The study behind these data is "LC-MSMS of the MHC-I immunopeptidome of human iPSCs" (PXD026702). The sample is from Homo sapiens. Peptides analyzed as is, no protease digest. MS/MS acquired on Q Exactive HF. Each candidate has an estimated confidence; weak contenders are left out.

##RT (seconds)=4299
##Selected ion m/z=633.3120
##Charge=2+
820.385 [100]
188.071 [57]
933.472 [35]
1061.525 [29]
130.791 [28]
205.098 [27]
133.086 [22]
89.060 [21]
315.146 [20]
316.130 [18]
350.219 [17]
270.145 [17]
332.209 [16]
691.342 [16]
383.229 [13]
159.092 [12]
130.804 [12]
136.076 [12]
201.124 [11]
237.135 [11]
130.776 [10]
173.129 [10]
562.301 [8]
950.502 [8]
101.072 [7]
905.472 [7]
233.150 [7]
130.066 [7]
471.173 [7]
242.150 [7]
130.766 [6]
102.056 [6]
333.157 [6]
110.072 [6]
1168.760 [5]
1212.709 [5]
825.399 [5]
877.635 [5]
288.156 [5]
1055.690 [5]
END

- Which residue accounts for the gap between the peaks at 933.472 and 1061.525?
  Spacing 128.053 -> glutamine (Q), residue mass 128.059.

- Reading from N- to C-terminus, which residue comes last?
  Residue: tryptophan (W).

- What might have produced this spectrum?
  HVLPDEELQW
Probability correct: 0.99

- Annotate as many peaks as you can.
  {"Imm-Q": 101.072, "Imm-E": 102.056, "Imm-H": 110.072, "Imm-W": 159.092, "y1": 205.098, "b2": 237.135, "internal LQ": 242.150, "y2-H2O": 315.146, "y2-NH3": 316.130, "b3-H2O": 332.209, "y2": 333.157, "b3": 350.219, "internal PDEE": 471.173, "b5": 562.301, "b6": 691.342, "b7": 820.385, "a8": 905.472, "b8": 933.472, "b9": 1061.525}

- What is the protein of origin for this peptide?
  Sigma non-opioid intracellular receptor 1 (SIGMAR1, Q99720), residues 72 to 81.

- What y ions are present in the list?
  y1 and y2.

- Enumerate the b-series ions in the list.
  b2, b3, b5, b6, b7, b8 and b9.